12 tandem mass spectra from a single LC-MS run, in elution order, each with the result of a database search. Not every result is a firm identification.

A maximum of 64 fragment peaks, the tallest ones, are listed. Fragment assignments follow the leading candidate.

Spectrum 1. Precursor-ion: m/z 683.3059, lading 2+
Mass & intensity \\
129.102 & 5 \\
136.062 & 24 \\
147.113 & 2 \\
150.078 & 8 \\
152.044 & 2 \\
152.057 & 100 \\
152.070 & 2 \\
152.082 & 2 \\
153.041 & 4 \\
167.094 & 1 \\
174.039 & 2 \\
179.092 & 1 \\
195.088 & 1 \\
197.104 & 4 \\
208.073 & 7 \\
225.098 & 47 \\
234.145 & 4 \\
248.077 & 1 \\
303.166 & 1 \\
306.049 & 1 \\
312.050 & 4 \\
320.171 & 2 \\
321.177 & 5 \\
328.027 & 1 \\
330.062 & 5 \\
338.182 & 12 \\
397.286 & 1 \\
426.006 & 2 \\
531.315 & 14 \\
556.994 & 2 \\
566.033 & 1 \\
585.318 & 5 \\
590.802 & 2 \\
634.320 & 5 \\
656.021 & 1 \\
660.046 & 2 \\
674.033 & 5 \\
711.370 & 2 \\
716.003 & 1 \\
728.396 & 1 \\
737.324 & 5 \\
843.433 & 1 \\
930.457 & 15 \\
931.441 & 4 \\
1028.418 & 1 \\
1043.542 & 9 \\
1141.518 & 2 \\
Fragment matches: 129.10 = y1-H2O+, 147.11 = y1+, 197.10 = a2+, 225.10 = b2+, 234.15 = y2+, 303.17 = y3-H2O+, 320.17 = b3-H2O+, 321.18 = y3+, 338.18 = b3+, 531.32 = y5+, 590.80 = y11-H3PO4++, 634.32 = precursor-H3PO4++, 728.40 = y7-H3PO4+, 737.32 = b7-H3PO4+, 930.46 = y9-H3PO4+, 1043.54 = y10-H3PO4+, 1141.52 = y10+
Proposed peptides: {"SHISDQS[Phospho]PLSSK": "95%"}

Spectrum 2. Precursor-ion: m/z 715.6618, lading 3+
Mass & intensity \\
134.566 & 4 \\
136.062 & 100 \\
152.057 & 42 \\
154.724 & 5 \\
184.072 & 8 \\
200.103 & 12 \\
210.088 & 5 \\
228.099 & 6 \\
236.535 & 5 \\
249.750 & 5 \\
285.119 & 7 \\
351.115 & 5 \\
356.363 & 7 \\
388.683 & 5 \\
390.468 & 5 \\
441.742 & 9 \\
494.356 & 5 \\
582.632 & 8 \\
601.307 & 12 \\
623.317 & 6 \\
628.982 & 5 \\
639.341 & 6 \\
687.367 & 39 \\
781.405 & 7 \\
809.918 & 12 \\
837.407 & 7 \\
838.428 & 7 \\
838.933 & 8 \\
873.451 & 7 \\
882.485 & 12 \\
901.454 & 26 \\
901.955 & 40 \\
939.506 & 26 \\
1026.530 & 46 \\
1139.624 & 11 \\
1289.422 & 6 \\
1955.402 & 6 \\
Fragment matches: 228.10 = b3-H2O+, 285.12 = b4-H2O+, 441.74 = y9++, 687.37 = y14++, 781.41 = y16++, 809.92 = y17++, 838.43 = y18++, 838.93 = y18++ 13C, 882.49 = y9+, 901.45 = y20-H3PO4++, 901.96 = y20-H3PO4++ 13C, 939.51 = y10+, 1026.53 = y11+, 1139.62 = y12+
Proposed peptides: {"SGTGS[Phospho]GGSTPHISGPGPGRPSSK": "80%", "S[Phospho]GTGSGGSTPHISGPGPGRPSSK": "5%"}
Too few site-determining ions to place the modification firmly.

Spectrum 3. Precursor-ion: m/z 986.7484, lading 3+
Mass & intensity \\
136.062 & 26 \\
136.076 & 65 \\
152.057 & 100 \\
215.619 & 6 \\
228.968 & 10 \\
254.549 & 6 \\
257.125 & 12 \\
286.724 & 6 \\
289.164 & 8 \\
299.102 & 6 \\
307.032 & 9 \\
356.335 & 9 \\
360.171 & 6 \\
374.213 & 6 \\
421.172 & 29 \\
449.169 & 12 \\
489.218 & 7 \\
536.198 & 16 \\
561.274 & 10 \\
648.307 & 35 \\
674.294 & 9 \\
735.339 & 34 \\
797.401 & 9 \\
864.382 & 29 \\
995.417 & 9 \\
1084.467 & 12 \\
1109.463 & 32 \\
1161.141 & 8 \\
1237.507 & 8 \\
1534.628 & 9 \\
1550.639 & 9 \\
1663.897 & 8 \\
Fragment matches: 136.08 = imm Y, 257.13 = int(QQ), 289.16 = y3+, 421.17 = a4+, 449.17 = b4+, 536.20 = b5+, 561.27 = y6+, 648.31 = y7+, 674.29 = y13-H2O++, 735.34 = y8+, 864.38 = y9+, 995.42 = y10+, 1109.46 = y11+, 1237.51 = y12+
Proposed peptides: {"[Gln->pyro-Glu]-QSSYSQQPYNNQGQQQNMESSGSQGGR": "90%"}

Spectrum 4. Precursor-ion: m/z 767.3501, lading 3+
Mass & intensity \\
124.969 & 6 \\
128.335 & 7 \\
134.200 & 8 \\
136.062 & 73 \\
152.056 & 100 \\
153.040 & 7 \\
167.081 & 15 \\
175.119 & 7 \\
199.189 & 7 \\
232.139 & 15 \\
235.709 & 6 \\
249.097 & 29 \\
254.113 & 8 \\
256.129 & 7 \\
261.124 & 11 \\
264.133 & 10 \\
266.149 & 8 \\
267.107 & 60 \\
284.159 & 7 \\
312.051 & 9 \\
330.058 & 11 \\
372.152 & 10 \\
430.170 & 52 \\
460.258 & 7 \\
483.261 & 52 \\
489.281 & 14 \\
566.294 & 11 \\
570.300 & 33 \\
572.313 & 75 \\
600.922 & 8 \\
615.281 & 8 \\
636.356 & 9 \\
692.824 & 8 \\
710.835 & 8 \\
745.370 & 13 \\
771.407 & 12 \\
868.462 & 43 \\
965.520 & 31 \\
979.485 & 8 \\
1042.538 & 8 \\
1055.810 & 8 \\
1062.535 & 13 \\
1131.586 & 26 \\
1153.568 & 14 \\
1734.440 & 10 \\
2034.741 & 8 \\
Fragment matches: 175.12 = y1+, 249.10 = b2-H2O+, 261.12 = int(YP), 266.15 = int(PPA), 267.11 = b2+, 284.16 = int(PVS), 430.17 = b3+, 483.26 = y10++, 566.29 = y12-H3PO4++, 572.31 = y6+, 615.28 = y12++, 745.37 = y16-H3PO4++, 771.41 = y8+, 868.46 = y9+, 965.52 = y10+, 1131.59 = y12-H3PO4+
Proposed peptides: {"EHYPVSSPSSPS[Phospho]PPAQPGGVSR": "75%", "EHYPVSSPSS[Phospho]PSPPAQPGGVSR": "5%"}
Too few site-determining ions to place the modification firmly.

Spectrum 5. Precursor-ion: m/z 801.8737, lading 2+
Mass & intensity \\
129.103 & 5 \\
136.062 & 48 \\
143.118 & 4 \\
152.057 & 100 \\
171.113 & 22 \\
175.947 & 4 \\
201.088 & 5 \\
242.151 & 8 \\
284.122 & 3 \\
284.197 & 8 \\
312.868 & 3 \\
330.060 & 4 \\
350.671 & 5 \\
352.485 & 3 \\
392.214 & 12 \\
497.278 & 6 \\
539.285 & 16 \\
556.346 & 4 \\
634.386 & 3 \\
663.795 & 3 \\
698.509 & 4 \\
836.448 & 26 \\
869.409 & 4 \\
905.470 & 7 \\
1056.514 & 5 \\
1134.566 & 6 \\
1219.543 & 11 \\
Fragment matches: 129.10 = y1-H2O+, 143.12 = a2+, 171.11 = b2+, 242.15 = b3+, 392.21 = y4+, 539.29 = y5+, 836.45 = y8+, 905.47 = y9-H3PO4+, 1134.57 = y11-H3PO4+
Proposed peptides: {"VAAETQS[Phospho]PSLFGSTK": "95%"}

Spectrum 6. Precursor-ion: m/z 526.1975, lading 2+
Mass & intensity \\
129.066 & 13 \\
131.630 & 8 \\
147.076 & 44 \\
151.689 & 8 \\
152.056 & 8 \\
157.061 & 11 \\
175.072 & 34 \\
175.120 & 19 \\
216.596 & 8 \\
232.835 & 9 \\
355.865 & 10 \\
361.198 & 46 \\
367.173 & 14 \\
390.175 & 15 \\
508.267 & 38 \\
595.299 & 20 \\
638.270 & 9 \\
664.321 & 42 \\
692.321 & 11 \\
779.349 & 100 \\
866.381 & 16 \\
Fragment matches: 147.08 = a2+, 157.06 = b2-H2O+, 175.07 = b2+, 175.12 = y1+, 361.20 = y2+, 390.18 = y6-H3PO4++, 508.27 = y3+, 595.30 = y4+, 664.32 = y5-H3PO4+, 779.35 = y6-H3PO4+, 866.38 = y7-H3PO4+
Proposed peptides: {"SSDS[Phospho]SFWR": "98%"}

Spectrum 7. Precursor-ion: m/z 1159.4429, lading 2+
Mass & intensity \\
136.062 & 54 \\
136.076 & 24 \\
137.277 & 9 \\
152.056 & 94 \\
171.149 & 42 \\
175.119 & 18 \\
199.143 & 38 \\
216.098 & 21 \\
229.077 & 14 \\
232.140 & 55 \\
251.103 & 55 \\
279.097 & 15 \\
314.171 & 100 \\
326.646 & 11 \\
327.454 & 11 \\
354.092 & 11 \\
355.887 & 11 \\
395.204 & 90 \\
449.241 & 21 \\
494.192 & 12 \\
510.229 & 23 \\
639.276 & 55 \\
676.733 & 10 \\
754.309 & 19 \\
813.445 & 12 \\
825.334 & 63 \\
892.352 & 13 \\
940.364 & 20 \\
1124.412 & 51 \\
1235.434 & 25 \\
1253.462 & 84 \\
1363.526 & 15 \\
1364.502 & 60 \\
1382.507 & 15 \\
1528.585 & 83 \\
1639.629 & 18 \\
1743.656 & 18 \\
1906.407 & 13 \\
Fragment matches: 136.08 = imm Y, 171.15 = a2+, 175.12 = y1+, 199.14 = b2+, 216.10 = int(SQ), 232.14 = y2+, 251.10 = int(YS), 279.10 = int(DY), 314.17 = b3+, 395.20 = y3+, 510.23 = y4+, 639.28 = y5+, 754.31 = y6+, 825.33 = y7+, 940.36 = y8+, 1124.41 = y10-H3PO4+, 1253.46 = y11-H3PO4+, 1528.59 = y13-H3PO4+, 1743.66 = y15-H3PO4+
Proposed peptides: {"VVDYSQFQES[Phospho]DDADEDYGR": "99%"}

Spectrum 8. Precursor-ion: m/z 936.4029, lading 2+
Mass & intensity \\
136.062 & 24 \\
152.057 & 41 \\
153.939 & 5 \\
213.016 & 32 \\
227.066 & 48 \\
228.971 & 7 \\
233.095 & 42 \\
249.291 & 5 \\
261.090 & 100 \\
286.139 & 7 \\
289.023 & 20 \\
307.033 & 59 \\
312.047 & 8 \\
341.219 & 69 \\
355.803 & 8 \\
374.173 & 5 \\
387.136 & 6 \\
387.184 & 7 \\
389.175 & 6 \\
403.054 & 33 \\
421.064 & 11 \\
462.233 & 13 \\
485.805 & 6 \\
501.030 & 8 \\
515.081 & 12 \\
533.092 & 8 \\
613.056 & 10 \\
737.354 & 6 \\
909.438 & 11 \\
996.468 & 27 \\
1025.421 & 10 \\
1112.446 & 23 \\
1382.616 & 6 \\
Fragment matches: 233.10 = a2+, 261.09 = b2+, 286.14 = int(IGD), 341.22 = y3+, 374.17 = b3+, 1025.42 = y9+, 1112.45 = y10+
Proposed peptides: {"MEIGDTLSTAEESS[Phospho]PPK": "70%", "MEIGDTLSTAEES[Phospho]SPPK": "15%"}
Too few site-determining ions to place the modification firmly.

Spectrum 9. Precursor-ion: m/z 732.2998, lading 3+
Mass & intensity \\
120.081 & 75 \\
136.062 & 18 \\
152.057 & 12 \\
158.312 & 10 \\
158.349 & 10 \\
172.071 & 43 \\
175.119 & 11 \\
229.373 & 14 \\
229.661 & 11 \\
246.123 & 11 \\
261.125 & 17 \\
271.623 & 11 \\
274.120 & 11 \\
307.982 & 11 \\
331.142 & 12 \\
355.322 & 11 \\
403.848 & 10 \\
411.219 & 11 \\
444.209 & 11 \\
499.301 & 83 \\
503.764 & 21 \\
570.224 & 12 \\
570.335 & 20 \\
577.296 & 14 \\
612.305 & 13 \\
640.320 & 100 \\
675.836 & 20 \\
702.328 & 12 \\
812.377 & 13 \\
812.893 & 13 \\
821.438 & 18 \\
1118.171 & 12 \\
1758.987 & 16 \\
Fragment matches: 120.08 = imm F, 172.07 = b2+, 175.12 = y1+, 411.22 = y9++, 499.30 = y5+, 503.76 = y12++, 570.34 = y6+, 577.30 = y13++, 640.32 = y15-H3PO4++, 675.84 = y16-H3PO4++, 821.44 = y9+
Proposed peptides: {"GNFGGS[Phospho]FAGS[Phospho]FGGAGGHAPGVAR": "90%"}

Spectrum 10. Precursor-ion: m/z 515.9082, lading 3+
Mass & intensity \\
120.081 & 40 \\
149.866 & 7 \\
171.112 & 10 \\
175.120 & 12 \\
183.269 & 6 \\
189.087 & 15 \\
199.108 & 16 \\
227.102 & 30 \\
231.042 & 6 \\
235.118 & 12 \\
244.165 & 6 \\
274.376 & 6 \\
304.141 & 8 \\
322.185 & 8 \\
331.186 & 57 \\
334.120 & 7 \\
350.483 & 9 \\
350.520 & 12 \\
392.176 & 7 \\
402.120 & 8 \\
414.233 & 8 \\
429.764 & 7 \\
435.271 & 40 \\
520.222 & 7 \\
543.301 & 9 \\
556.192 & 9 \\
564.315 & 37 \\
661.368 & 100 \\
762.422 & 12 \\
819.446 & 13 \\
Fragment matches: 120.08 = imm F, 171.11 = int(GI), 175.12 = y1+, 189.09 = a2+, 199.11 = int(EP-CO), 227.10 = int(EP), 235.12 = int(PH), 322.19 = y2+, 331.19 = y5++, 402.12 = int(PHS[Phospho]), 435.27 = y3+, 520.22 = b5-H3PO4+, 556.19 = int(PHS[Phospho]PG), 564.32 = y4+, 661.37 = y5+
Proposed peptides: {"SEPHS[Phospho]PGIPEIFR": "85%", "S[Phospho]EPHSPGIPEIFR": "15%"}
Too few site-determining ions to place the modification firmly.

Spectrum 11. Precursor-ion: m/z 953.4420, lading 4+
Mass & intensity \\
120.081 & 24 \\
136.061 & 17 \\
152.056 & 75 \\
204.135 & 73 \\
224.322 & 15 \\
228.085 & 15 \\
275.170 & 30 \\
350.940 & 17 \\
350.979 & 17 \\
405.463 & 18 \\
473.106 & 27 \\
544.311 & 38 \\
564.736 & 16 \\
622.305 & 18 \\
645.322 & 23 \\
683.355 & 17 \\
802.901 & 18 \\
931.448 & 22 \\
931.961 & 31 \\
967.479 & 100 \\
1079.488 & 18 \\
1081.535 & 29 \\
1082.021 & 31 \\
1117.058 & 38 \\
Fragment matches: 120.08 = imm F, 204.14 = y2+, 275.17 = y3+, 544.31 = y6+, 645.32 = b20+++, 683.36 = b14++, 931.96 = b19++, 967.48 = b20++, 1081.54 = b22++, 1117.06 = b23++
Proposed peptides: {"KEGITGPPADSSKPIGPDDAIDALSSDFTC[Carbamidomethyl]GS[Phospho]PTAAGK": "45%", "KEGITGPPADSSKPIGPDDAIDALSSDFT[Phospho]C[Carbamidomethyl]GSPTAAGK": "5%"}
Too few site-determining ions to place the modification firmly.

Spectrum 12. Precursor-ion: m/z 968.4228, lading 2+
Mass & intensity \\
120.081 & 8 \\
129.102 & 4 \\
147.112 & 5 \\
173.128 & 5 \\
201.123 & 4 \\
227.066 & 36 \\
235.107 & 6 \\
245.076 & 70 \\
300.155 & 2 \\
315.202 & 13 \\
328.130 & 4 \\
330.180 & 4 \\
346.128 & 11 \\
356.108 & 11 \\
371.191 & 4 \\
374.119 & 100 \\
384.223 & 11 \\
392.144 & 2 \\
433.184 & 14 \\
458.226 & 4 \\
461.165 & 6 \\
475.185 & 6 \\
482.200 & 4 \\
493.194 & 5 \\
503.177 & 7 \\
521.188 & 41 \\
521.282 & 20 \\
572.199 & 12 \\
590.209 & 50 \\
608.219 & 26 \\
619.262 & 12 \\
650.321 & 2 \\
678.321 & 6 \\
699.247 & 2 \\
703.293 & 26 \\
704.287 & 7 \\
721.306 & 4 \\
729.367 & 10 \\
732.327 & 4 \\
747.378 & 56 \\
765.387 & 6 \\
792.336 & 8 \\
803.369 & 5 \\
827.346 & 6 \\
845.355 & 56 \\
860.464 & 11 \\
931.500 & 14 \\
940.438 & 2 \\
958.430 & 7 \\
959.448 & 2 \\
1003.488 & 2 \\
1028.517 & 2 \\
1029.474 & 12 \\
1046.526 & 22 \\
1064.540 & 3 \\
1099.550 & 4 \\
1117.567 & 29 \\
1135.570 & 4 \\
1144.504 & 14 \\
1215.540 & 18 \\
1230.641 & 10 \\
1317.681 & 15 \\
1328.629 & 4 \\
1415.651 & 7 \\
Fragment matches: 120.08 = imm F, 129.10 = y1-H2O+, 147.11 = y1+, 201.12 = y2-NH3+, 227.07 = b2-H2O+, 235.11 = int(FS), 245.08 = b2+, 300.16 = int(LAD), 315.20 = y3+, 346.13 = a3+, 356.11 = b3-H2O+, 371.19 = int(LADA), 374.12 = b3+, 384.22 = y4-H3PO4+, 392.14 = int(DEF), 482.20 = y4+, 493.19 = a4+, 503.18 = b4-H2O+, 521.19 = b4+, 521.28 = y5-H3PO4+, 590.21 = b5-H2O+, 608.22 = b5+, 619.26 = y5+, 650.32 = y6-H3PO4+, 699.25 = int(PEHS[Phospho]PA), 703.29 = b6-H2O+, 721.31 = b6+, 747.38 = y7-H3PO4+, 792.34 = b7+, 827.35 = y7-H2O+, 845.36 = y7+, 860.46 = y8-H3PO4+, 931.50 = y9-H3PO4+, 958.43 = y8+, 1029.47 = y9+, 1046.53 = y10-H3PO4+, 1117.57 = y11-H3PO4+, 1144.50 = y10+, 1215.54 = y11+, 1230.64 = y12-H3PO4+, 1317.68 = y13-H3PO4+, 1328.63 = y12+, 1415.65 = y13+
Proposed peptides: {"[Acetyl]-SDEFSLADALPEHS[Phospho]PAK": "99%"}

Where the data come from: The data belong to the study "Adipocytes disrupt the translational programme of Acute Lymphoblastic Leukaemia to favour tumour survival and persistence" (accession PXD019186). Derived from Homo sapiens. Nalm-6 cells isolated from co-culture, lysed in urea buffer, reduced, alkylated and trypsin digested; desalted on Oasis HLB, phosphopeptides enriched with TiO2; nanoLC (EASY-Spray C18) Q Exactive Plus, data-dependent top-15 HCD. Sample details: strain: Nalm-6; material: leukaemia cells isolated from co-culture; health: acute lymphoblastic leukaemia; medium: RPMI 1640 with 10% FBS; extract: phosphopeptides (TiO2 enrichment). The digesting enzyme was trypsin. Fragmented by HCD.